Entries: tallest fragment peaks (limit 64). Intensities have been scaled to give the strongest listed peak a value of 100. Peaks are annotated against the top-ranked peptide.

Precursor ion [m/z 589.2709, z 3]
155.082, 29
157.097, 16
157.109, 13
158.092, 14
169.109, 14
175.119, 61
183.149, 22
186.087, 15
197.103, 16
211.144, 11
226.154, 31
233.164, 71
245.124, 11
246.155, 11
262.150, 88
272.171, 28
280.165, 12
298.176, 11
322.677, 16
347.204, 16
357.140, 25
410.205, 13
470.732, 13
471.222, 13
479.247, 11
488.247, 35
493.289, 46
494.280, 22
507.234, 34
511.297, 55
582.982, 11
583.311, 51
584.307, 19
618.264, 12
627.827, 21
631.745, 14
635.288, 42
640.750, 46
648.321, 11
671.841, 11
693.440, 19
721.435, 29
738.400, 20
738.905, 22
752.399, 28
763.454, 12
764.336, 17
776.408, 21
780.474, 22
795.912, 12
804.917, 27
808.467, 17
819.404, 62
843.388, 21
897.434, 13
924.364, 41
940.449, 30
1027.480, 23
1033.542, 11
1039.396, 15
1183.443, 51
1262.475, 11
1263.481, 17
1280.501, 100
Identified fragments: 175.119 (y1 +R), 246.155 (y2 +A), 347.204 (y3 +T), 507.234 (y4 +C(cam)), 635.288 (y5 +Q), 764.336 (y6 +E), 924.364 (y7 +C(cam)), 1039.396 (y8 +D), 1183.443 (y10 +GS), 1280.501 (y11 +P), 640.750 (y11^2+), 157.109 (y1-18), 158.092 (y1-17), 618.264 (y5-17), 1262.475 (y11-18), 1263.481 (y11-17), 631.745 (y11-18^2+), 233.164 (a2), 357.140 (int PGSD)
Best hit: LFPKPGSDC(cam)EQC(cam)TAR
Confidence in the match: 99%
Modifications: carbamidomethylation on C9 and carbamidomethylation on C12 | Calculated monoisotopic mass: 1764.7923 Da | Intensity explained: 37% | Bonds covered: 10 of 14 | Protein match: ATPase GET3 (MMYC01_203173, A0A175W2D2) | Position in protein: 275-289 | Observed mass: 1764.791 Da | Cleavage: one end was not made by the enzyme

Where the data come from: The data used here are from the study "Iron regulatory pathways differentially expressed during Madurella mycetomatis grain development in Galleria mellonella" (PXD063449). This sample is of Madurella mycetomatis origin. Cleavage enzyme: trypsin. Peptides were fragmented with HCD and the spectra were recorded on Q Exactive.